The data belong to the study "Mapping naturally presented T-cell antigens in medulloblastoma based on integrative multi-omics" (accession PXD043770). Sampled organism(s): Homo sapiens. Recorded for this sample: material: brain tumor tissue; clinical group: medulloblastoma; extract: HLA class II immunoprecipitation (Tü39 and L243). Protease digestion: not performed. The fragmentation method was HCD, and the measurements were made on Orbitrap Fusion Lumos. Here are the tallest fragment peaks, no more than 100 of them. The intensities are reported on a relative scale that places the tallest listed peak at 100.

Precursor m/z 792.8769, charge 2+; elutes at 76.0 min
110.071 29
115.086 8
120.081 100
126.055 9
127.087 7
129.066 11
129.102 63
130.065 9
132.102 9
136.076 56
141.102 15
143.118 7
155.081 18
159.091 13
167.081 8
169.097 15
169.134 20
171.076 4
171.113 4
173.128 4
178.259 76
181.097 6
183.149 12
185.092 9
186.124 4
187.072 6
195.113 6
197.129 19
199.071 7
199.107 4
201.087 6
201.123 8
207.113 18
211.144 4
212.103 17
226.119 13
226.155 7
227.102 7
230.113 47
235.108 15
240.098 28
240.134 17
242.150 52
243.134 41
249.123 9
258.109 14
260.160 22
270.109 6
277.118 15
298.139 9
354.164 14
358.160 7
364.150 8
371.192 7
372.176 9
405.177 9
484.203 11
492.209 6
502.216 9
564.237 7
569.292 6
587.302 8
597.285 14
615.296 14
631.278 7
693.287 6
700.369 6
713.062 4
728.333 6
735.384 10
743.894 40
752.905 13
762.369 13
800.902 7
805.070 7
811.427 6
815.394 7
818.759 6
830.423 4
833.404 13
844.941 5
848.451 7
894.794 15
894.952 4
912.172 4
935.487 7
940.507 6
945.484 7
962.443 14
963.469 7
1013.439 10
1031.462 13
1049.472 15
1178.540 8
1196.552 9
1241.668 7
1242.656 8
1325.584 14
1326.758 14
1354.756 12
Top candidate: EKEDIFAESFEQL
Confidence in the match: confident, 99%
Modifications: none | Error: +2.4 ppm | Matched intensity: 32% | Bonds covered: 9 of 12 | Source protein: Adhesion G-protein coupled receptor G6 (ADGRG6, Q86SQ4) | Position in protein: 241-253 | Organism: Homo sapiens | Order not shown by the fragments: E1-D4
Identified fragments:
- 132.102: y1
- 260.160: y2
- 502.216: b4
- 615.296: b5
- 762.369: b6
- 833.404: b7
- 962.443: b8
- 1049.472: b9
- 1196.552: b10
- 1325.584: b11
- 242.150: y2-H2O
- 243.134: y2-NH3
- 371.192: y3-H2O
- 372.176: y3-NH3
- 240.134: b2-H2O
- 484.203: b4-H2O
- 597.285: b5-H2O
- 815.394: b7-H2O
- 1031.462: b9-H2O
- 1178.540: b10-H2O
- 587.302: a5
- 358.160: internal EDI
- 364.150: internal ESF
- 405.177: internal FEQ
- 492.209: internal SFEQ
- 120.081: imm(F)